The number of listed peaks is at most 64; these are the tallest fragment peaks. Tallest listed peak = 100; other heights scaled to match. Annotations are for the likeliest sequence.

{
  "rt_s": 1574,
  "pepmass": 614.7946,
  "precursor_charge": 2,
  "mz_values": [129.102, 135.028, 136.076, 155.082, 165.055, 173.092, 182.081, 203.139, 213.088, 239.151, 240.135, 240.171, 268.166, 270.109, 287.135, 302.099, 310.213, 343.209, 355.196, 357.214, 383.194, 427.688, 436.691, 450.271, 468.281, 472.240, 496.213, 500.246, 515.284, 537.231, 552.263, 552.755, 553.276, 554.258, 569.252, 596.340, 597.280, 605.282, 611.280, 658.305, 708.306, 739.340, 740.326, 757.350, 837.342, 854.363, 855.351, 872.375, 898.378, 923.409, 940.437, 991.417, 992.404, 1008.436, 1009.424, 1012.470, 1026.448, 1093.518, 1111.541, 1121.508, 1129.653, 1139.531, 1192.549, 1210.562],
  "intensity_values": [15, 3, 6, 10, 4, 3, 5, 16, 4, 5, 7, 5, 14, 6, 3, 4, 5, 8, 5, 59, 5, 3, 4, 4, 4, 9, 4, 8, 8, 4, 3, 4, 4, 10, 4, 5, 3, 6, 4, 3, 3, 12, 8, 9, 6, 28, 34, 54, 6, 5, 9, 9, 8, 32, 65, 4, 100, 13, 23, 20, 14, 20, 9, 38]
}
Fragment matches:
PG internal: 155.082
y2: 203.139
DP internal: 213.088
b2-H2O: 239.151
b2-NH3: 240.135
PGL internal: 268.166
DPG internal: 270.109
GED internal: 302.099
y4: 357.214
DPGL internal: 383.194
b8-H2O²⁺: 427.688
b8²⁺: 436.691
y5: 472.240
b4: 500.246
b5-H2O: 553.276
b5-NH3: 554.258
b6-NH3: 611.280
y7: 658.305
b7-H2O: 739.340
b7-NH3: 740.326
b7: 757.350
b8-H2O: 854.363
b8-NH3: 855.351
b8: 872.375
b10-H2O: 1008.436
b10-NH3: 1009.424
b10: 1026.448
a11: 1111.541
b11: 1139.531
Assignment: QKENAGEDPGLA (99%)
Formula: C50H81N15O21
Calculated monoisotopic mass: 1227.5731 Da
Precursor error: +1.2 ppm
Intensity explained: 69%
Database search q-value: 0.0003
Protein: Dermcidin (DCD, P81605)
Species: Homo sapiens
Neutral mass: 1227.575 Da
Order not shown by the fragments: Q1-N4, G6-E7, P9-G10

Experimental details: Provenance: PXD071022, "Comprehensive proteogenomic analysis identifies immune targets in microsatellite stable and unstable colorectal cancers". The sample was prepared from Homo sapiens. Recorded for this sample: material: primary tumor tissue (colon); clinical group: colorectal adenocarcinoma; extract: HLA class I peptides (W6/32 immunoprecipitation). Protease treatment was omitted before the peptides were measured. Mass spectrometer used: Orbitrap Ascend.